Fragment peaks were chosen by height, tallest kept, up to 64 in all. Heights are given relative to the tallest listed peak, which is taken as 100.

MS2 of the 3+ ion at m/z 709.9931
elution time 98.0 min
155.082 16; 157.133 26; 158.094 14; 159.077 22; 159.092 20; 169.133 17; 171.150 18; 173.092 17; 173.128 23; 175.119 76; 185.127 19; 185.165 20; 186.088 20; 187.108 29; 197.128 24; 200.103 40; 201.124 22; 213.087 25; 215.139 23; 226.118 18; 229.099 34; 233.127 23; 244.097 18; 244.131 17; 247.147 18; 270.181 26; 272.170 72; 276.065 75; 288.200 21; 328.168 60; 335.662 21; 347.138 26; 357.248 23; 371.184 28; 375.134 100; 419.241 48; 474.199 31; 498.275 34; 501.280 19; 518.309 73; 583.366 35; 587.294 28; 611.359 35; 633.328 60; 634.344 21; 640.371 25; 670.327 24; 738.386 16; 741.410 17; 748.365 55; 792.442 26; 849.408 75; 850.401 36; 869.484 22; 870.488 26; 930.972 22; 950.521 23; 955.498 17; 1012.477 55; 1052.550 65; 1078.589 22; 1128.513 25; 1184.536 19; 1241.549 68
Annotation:
internal-TA-H2O	155.082
y1-NH3	158.094
internal-TA	173.092
y1	175.119
internal-QG	186.088
internal-LT-H2O	197.128
internal-AQ	200.103
internal-LT	215.139
y2	272.170
b2	276.065
a3	347.138
b3	375.134
y3	419.241
b4	474.199
y4-NH3	501.280
y4	518.309
b5	587.294
y5	633.328
b6-H2O	670.327
y6	748.365
y7	849.408
y8	1012.477
y10	1184.536
y11	1241.549
First choice: C(cam)DVVLTAQGGDYTN(deam)DVFPR
Match probability: 99%
Modifications: carbamidomethylation on C1 and deamidation on N14
Precursor mass error: -0.2 ppm
Cleavages seen: 14 of 18
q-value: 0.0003
Species: Cupriavidus metallidurans
Measured neutral mass: 2126.957 Da
Order taken from the database: C1-D2, T6-Q8, G10-D11

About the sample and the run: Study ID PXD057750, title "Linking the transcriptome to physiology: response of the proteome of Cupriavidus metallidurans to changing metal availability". Organism: Cupriavidus metallidurans CH34. Sample conditions: medium: Tris-buffered mineral salt medium with sodium gluconate. Protein digestion was performed with trypsin. Instrument used: Orbitrap Exploris 480. Fragmentation used: HCD.